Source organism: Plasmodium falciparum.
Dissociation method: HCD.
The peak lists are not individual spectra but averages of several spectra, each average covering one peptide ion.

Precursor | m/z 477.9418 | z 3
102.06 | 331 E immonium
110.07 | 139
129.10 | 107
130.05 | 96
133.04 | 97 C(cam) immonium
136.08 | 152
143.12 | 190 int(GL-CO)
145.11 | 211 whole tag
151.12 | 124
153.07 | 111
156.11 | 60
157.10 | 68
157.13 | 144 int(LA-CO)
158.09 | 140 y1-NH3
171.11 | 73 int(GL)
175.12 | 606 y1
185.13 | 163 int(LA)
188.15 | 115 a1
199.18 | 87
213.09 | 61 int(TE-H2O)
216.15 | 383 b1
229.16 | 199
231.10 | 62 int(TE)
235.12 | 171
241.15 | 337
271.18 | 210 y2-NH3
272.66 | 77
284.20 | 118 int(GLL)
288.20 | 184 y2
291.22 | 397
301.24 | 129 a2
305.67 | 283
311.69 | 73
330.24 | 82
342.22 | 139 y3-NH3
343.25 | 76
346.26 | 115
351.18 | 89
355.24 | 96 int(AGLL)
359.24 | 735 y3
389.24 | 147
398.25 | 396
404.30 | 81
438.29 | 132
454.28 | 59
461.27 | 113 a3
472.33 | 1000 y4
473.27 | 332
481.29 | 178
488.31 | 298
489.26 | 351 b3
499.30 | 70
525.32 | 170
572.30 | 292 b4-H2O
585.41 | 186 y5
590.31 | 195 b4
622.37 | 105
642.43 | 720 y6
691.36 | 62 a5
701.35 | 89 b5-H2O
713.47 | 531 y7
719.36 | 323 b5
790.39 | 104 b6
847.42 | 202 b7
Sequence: [iTRAQ4plex]-AIC[Carbamidomethyl]TEAGLLALR (99%)
PTMs: an iTRAQ 4-plex tag on the N-terminus and carbamidomethylation on C3
Elemental formula: C59[13C]3H110N17[15N]O18S
Theoretical neutral mass: 1430.8037 Da
Share of listed intensity explained: 63%
Bond coverage: 10 of 11
Stretches of unproven order: I2-C3